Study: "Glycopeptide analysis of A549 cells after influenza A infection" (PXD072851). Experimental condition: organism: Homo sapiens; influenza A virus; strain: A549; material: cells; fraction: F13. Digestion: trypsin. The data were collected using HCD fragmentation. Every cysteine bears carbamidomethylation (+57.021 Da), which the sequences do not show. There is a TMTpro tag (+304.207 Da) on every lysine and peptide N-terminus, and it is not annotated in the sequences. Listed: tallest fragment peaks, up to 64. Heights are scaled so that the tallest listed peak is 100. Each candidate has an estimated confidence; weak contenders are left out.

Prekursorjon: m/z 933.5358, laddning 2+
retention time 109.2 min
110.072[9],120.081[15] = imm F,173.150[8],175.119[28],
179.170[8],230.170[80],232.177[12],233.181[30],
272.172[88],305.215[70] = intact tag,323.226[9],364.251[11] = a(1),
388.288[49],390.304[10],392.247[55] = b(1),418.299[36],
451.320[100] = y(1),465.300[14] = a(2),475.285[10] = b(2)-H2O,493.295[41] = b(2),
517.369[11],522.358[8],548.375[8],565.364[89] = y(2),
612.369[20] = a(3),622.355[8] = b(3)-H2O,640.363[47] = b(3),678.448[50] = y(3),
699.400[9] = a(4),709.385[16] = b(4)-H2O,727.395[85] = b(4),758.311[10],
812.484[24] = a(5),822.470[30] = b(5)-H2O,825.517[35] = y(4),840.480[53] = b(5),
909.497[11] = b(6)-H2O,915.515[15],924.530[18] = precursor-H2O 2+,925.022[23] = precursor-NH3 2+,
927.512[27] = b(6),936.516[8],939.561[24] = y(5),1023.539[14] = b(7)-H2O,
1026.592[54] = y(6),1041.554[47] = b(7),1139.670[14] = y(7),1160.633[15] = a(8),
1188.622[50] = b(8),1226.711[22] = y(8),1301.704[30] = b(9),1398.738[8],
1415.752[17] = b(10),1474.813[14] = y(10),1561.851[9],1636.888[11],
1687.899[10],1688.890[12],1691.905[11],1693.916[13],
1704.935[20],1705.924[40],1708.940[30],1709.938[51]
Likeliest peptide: STFSISNFLNK
Posterior probability: 99%
Lower-ranked matches: none found
Chemical formula: C73[13C]14H138N16[15N]4O24
Precursor mass error: +1.4 ppm
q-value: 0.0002
From protein: Zinc finger and BTB domain-containing protein 5 (ZBTB5, O15062)
Location: 405-415
Organism: Homo sapiens